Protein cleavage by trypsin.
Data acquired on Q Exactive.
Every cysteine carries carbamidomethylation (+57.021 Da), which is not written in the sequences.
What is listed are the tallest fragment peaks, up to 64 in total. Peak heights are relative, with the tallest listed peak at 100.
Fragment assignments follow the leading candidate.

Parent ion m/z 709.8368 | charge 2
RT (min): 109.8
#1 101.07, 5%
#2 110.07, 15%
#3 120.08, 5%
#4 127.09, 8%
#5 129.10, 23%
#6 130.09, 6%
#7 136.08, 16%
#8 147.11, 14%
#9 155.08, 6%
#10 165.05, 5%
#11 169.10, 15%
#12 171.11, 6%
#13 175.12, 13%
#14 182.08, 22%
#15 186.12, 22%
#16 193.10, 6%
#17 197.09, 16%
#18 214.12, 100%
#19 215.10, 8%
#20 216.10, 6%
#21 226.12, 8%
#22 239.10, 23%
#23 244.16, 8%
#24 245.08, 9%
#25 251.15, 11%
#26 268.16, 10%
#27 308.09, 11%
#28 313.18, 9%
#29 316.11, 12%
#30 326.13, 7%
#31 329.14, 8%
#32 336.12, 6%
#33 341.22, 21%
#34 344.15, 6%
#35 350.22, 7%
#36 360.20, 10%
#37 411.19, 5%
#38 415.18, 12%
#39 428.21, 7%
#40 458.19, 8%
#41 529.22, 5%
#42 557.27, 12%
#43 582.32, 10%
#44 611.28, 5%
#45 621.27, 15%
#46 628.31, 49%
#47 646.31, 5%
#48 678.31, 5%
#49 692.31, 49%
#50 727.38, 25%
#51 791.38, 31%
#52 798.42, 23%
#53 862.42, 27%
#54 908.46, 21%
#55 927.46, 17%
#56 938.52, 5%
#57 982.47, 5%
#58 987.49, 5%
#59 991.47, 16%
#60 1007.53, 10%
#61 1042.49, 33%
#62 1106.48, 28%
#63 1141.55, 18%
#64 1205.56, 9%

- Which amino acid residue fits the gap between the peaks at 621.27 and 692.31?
  For a gap of 71.04, the match is alanine (A), with residue mass 71.04.

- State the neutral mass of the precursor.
  Taking the proton mass 1.00728 off the m/z and then multiplying by 2 gives 1417.659 Da.

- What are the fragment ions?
  175.12 (y1), 360.20 (y3), 621.27 (y5), 692.31 (y6), 791.38 (y7), 862.42 (y8), 991.47 (y9), 1106.48 (y10), 214.12 (b2), 313.18 (b3), 428.21 (b4), 557.27 (y5-CH4SO), 628.31 (y6-CH4SO), 727.38 (y7-CH4SO), 798.42 (y8-CH4SO), 927.46 (y9-CH4SO), 1042.49 (y10-CH4SO), 1141.55 (y11-CH4SO), 197.09 (b2-NH3), 411.19 (b4-NH3), 186.12 (a2), 316.11 (internal DEA), 326.13 (internal VDE-H2O), 329.14 (internal NVD), 344.15 (internal VDE), 415.18 (internal VDEA), 458.19 (internal NVDE), 101.07 (imm Q)

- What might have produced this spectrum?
  VNVDEAVANM[Oxidation]GQR
Match confidence: 0.99

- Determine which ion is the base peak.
  Peak at m/z 214.12, assigned b2: the first 2 residues (VN), charge 1+.

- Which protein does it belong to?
  Si:ch211-286o17.1 (si:ch211-286o17.1, A0A0R4IT40), residues 181 to 193.

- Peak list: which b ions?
  b2, b3 and b4.

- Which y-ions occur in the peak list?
  y1, y3, y5, y6, y7, y8, y9 and y10.